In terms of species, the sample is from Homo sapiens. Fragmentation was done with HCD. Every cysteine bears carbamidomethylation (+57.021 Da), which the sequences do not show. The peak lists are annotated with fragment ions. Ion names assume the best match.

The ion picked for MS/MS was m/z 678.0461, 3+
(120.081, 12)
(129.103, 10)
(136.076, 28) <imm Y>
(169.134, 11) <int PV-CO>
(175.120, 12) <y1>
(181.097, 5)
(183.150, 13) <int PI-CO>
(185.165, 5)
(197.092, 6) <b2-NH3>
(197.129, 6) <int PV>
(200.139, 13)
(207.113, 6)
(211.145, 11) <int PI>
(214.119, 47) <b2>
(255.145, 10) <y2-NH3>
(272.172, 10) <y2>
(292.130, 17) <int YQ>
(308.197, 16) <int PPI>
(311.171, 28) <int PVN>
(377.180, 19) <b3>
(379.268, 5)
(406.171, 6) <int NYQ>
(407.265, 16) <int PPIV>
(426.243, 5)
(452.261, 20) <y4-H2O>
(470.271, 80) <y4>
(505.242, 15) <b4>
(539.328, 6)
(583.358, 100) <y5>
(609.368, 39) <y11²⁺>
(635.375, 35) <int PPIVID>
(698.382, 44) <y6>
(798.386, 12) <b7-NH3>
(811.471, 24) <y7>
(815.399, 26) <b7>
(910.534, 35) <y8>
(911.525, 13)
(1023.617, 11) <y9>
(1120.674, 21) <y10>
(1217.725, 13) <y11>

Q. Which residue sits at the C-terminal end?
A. R, arginine.

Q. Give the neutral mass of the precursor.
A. Take the m/z, subtract 1.00728, multiply what remains by 3, and you get 2031.116 Da.

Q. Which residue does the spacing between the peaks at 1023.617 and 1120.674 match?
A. Gap 97.057: proline (P), residue mass 97.053.

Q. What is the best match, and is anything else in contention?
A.
1. VNYQPVNPPIVIDLPTPR (99%)

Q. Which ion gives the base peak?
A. Ion y5 is the peak at m/z 583.358: the last 5 residues (LPTPR), charge 1+.

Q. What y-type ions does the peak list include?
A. y1, y2, y4, y5, y6, y7, y8, y9, y10 and y11.

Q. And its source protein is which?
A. Metallophosphoesterase domain-containing protein 1 (MPPED1, O15442), residues 307 to 324.

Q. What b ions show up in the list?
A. b2, b3, b4 and b7.